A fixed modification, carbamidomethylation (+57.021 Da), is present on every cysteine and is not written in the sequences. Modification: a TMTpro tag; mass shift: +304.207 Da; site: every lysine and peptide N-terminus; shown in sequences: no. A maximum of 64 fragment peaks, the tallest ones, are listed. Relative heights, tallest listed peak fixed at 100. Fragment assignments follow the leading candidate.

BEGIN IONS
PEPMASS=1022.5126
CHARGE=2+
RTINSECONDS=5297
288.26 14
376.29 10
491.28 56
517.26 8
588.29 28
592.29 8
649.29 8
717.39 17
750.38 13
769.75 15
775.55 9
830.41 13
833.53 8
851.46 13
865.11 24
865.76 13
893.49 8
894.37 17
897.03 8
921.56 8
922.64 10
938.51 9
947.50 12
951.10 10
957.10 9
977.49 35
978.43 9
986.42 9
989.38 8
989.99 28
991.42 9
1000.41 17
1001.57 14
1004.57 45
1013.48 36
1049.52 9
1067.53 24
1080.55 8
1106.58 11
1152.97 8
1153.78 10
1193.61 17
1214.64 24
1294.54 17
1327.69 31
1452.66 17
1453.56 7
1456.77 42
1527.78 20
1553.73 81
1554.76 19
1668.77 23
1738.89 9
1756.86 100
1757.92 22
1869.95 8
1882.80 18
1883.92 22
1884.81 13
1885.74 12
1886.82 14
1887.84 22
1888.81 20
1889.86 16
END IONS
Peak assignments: y2 +IR = 288.26 | y5 +GGD = 517.26 | y6 +A = 588.29 | y7 +E = 717.39 | y8 +I = 830.41 | y9 +F = 977.49 | y10 +E = 1106.58 | y11 +S = 1193.61 | y12 +T = 1294.54 | y14 +GT = 1452.66 | y15 +T = 1553.73 | y16 +D = 1668.77 | b1 +A = 376.29 | b2 +D = 491.28 | b3 +T = 592.29 | b4 +G = 649.29 | b5 +T = 750.38 | b6 +T = 851.46 | b7 +S = 938.51 | b8 +E = 1067.53 | b9 +F = 1214.64 | b10 +I = 1327.69 | b11 +E = 1456.77 | b12 +A = 1527.78 | b15 +GGD = 1756.86 | b16 +I = 1869.95 | b6-18 = 833.53 | b7-17 = 921.56 | b8-18 = 1049.52 | b15-18 = 1738.89 | precursor-18^2 = 1013.48 | y9 iso1 = 978.43 | y14 iso1 = 1453.56 | y15 iso1 = 1554.76 | b15 iso1 = 1757.92
ID: ADTGTTSEFIEAGGDIR - 99%
Modified residues: only the fixed ones | Backbone bonds with an ion: 14 of 16 | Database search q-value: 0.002 | From protein: Fibrinogen alpha chain (Fga, P06399) | Residues: 20-36 | Protein's organism: Rattus norvegicus | Measured neutral mass: 2043.011 Da | Termini: one end was not made by the enzyme

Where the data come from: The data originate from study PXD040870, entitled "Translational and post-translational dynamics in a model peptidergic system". Organism: Rattus norvegicus. Sample details: strain: Sprague Dawley; material: supraoptic nucleus (neuronal cell bodies); group: treatments mixed within TMT plex: control and 48 h water deprivation; fraction: 12. Proteolysis: trypsin. Run on Orbitrap Fusion Lumos, fragmented with CID. The fragment scans are low resolution (about ±0.5 m/z).